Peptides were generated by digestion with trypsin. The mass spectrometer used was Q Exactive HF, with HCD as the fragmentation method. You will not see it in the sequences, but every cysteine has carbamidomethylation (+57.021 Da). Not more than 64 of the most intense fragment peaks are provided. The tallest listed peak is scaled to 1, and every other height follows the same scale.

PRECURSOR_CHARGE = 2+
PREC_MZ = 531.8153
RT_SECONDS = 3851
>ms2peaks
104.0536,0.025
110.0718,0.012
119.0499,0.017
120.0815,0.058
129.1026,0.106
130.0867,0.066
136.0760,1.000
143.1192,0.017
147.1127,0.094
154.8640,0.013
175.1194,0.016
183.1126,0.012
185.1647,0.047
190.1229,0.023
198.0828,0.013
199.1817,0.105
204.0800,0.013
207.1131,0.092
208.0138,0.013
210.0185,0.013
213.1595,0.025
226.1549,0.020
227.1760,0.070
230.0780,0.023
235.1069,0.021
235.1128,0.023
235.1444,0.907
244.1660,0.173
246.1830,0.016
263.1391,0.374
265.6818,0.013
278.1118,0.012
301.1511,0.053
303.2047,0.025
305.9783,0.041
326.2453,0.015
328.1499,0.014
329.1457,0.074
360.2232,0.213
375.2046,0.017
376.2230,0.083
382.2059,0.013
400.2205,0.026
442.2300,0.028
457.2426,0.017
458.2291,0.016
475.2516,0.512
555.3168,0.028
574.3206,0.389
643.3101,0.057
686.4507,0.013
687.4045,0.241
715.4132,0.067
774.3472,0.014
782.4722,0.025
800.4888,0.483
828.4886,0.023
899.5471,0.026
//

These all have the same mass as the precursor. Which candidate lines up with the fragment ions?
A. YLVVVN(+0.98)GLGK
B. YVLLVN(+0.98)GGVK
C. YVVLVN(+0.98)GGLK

B: YVLLVN(+0.98)GGVK. Matched b and y ions per candidate: 4 for A, 10 for B and 4 for C.

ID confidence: 99%
Fragment matches: 147.1127 -> y1, 246.1830 -> y2, 303.2047 -> y3, 360.2232 -> y4, 475.2516 -> y5, 574.3206 -> y6, 687.4045 -> y7, 800.4888 -> y8, 263.1391 -> b2, 376.2230 -> b3, 129.1026 -> y1-H2O, 130.0867 -> y1-NH3, 458.2291 -> y5-NH3, 235.1444 -> a2, 185.1647 -> int. VL-CO, 199.1817 -> int. LL-CO, 213.1595 -> int. VL, 227.1760 -> int. LL, 230.0780 -> int. N(+0.98)GG, 326.2453 -> int. VLL, 329.1457 -> int. VN(+0.98)GG, 136.0760 -> imm Y